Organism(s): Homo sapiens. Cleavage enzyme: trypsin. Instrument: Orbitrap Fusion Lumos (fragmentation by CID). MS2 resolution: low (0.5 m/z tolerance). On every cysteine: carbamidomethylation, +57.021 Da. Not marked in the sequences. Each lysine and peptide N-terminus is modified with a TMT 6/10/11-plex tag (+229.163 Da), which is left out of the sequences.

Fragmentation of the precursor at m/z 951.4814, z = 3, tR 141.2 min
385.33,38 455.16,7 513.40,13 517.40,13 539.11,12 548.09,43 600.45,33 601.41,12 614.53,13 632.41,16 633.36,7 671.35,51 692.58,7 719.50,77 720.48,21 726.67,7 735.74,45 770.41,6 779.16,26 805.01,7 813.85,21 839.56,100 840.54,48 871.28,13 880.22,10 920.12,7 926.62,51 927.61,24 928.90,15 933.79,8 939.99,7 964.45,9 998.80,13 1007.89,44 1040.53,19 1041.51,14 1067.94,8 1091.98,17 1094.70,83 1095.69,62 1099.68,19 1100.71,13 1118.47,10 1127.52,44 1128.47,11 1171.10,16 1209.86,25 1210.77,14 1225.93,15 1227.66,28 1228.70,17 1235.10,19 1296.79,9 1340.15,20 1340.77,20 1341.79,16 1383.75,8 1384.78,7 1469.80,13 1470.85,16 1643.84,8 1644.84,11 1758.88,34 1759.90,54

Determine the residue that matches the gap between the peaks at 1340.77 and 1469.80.
A difference of 129.03 is observed; it matches glutamate (E), residue mass 129.04.

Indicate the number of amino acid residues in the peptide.
25 residues in total.

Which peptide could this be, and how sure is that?
* STVDSPPWQLESSDPASPAASQPLR	0.99

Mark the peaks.
385.33 y3, 513.40 y4, 600.45 y5, 671.35 y6, 839.56 y8, 926.62 y9, 1094.70 y11, 548.09 y11(2+), 1296.79 y13, 1383.75 y14, 692.58 y14(2+), 1067.94 y20(2+), 517.40 b3, 632.41 b4, 719.50 b5, 1099.68 b8, 1227.66 b9, 1340.77 b10, 1469.80 b11, 779.16 b12(2+), 1643.84 b13, 1758.88 b14, 880.22 b14(2+), 928.90 b15(2+), 964.45 b16(2+), 1007.89 b17(2+), 1091.98 b19(2+), 1127.52 b20(2+), 1340.15 b24(2+), 871.28 b14-H2O(2+), 998.80 b17-H2O(2+), 1225.93 b22-H2O(2+), 614.53 b9(2+) or b4-H2O, 813.85 y16(2+) or b13-H2O(2+), 1209.86 y12 or y23-NH3(2+), 601.41 y5 iso1, 633.36 b4 iso1, 720.48 b5 iso1, 840.54 y8 iso1, 927.61 y9 iso1, 1095.69 y11 iso1, 1100.71 b8 iso1, 1228.70 b9 iso1, 1341.79 b10 iso1, 1384.78 y14 iso1

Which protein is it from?
Protein Daple (CCDC88C, Q9P219), residues 1428 to 1452.